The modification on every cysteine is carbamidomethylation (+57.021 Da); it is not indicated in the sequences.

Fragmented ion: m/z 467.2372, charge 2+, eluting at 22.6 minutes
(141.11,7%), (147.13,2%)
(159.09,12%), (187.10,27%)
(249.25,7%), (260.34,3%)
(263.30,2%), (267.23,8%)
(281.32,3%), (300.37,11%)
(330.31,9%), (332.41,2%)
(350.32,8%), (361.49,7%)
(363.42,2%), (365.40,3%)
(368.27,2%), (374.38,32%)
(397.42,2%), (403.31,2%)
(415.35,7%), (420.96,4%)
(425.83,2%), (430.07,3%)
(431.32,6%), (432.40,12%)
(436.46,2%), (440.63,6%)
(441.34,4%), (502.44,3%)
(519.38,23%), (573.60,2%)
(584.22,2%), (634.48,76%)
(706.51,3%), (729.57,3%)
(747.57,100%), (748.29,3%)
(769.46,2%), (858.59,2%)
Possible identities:
* GELDSATLK: 0.99
Modified residues: none
Elemental formula: C39H68N10O16
Mass error: -23.1 ppm
Intensity explained: 76%
Backbone bonds with an ion: 6 of 8
Protein: Matrix metalloproteinase-9 (MMP9, P14780)
Protein positions: 84-92
Observed mass: 932.460 Da
Specificity: one end was not made by the enzyme
Annotation: y(2) at 260.34; y(3) at 361.49; y(4) at 432.40; y(5) at 519.38; y(6) at 634.48; y(7) at 747.57; y(7)^2 at 374.38; b(2) at 187.10; b(3) at 300.37; y(7)-H2O at 729.57; y(7)-H2O^2 at 365.40; y(8)-H2O at 858.59; b(4)-H2O at 397.42; b(8)-H2O at 769.46; a(2) at 159.09

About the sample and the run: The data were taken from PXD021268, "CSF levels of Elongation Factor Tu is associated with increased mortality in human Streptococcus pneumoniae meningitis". Sample origin: Homo sapiens. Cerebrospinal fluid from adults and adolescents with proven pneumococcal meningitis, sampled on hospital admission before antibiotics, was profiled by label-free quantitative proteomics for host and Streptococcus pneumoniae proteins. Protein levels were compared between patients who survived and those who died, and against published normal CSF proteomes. Conditions of this sample: material: cerebrospinal fluid; clinical group: pneumococcal meningitis; time: hospital admission, before antibiotics. The enzyme used for digestion was trypsin. Which instrument and fragmentation? LTQ Orbitrap and CID. Fragment m/z values are accurate only to about 0.5.